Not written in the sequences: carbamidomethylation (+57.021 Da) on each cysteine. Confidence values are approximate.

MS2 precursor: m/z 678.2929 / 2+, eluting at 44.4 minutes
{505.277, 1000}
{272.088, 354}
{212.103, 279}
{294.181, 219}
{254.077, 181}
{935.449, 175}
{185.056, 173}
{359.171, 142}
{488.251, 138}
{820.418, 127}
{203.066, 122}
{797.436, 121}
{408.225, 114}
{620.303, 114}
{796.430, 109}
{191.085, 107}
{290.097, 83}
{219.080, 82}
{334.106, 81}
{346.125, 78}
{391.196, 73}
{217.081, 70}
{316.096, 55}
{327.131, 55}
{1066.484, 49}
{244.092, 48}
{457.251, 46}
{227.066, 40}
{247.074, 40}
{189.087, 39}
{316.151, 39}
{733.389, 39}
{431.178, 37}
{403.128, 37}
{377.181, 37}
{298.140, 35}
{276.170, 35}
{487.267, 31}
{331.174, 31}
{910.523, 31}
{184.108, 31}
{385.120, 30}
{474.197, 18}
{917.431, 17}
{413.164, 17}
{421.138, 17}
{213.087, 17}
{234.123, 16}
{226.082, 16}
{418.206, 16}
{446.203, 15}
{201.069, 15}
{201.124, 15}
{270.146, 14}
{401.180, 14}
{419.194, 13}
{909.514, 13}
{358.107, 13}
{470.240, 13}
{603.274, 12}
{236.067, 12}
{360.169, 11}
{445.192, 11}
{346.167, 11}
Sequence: DSSMDSLDPNFK
Match probability: 99%
Mods: none
Formula: C56H86N14O23S
Error: +0.1 ppm
Share of listed intensity explained: 79%
Cleavages seen: 9 of 11
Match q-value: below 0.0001
Organism: Leishmania mexicana
Observed mass: 1354.571 Da
Peak annotations:
{505.277, 1000} "y4"
{272.088, 354} "b3-H2O"
{212.103, 279} "PN internal"
{294.181, 219} "y2"
{254.077, 181} "?"
{935.449, 175} "y8"
{185.056, 173} "b2-H2O"
{359.171, 142} "PNF internal"
{488.251, 138} "y4-NH3"
{820.418, 127} "y7"
{203.066, 122} "b2"
{797.436, 121} "?"
{408.225, 114} "y3"
{620.303, 114} "y5"
{796.430, 109} "?"
{191.085, 107} "SM-CO internal"
{290.097, 83} "b3"
{219.080, 82} "SM internal"
{334.106, 81} "SMD internal"
{346.125, 78} "?"
{391.196, 73} "y3-NH3"
{217.081, 70} "?"
{316.096, 55} "SMD-H2O internal"
{327.131, 55} "DPN internal"
{1066.484, 49} "y9"
{244.092, 48} "?"
{457.251, 46} "?"
{227.066, 40} "?"
{247.074, 40} "MD internal"
{189.087, 39} "?"
{316.151, 39} "DSL internal"
{733.389, 39} "y6"
{431.178, 37} "DSLD internal"
{403.128, 37} "b4-H2O"
{377.181, 37} "?"
{298.140, 35} "DSL-H2O internal"
{276.170, 35} "y2-H2O"
{487.267, 31} "y4-H2O"
{331.174, 31} "?"
{910.523, 31} "?"
{184.108, 31} "PN-CO internal"
{385.120, 30} "?"
{474.197, 18} "DPNF internal"
{917.431, 17} "y8-H2O"
{413.164, 17} "?"
{421.138, 17} "b4"
{213.087, 17} "DP internal"
{234.123, 16} "?"
{226.082, 16} "?"
{418.206, 16} "?"
{446.203, 15} "?"
{201.069, 15} "SM-H2O internal"
{201.124, 15} "SL internal"
{270.146, 14} "?"
{401.180, 14} "?"
{419.194, 13} "?"
{909.514, 13} "?"
{358.107, 13} "?"
{470.240, 13} "?"
{603.274, 12} "y5-NH3"
{236.067, 12} "?"
{360.169, 11} "?"
{445.192, 11} "?"
{346.167, 11} "?"

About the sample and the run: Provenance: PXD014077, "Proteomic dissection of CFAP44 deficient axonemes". Material from Leishmania mexicana MHOM/GT/2001/U1103 was analysed. Recorded for this sample: strain: MHOM/GT/2001/U1103 Cas9 T7; material: flagellar skeletons (axonemes) of promastigotes; genotype: parental (Cas9 T7); extract: detergent- and salt-insoluble flagellar skeleton fraction. For digestion, trypsin was used. Spectra were recorded on Q Exactive using HCD fragmentation.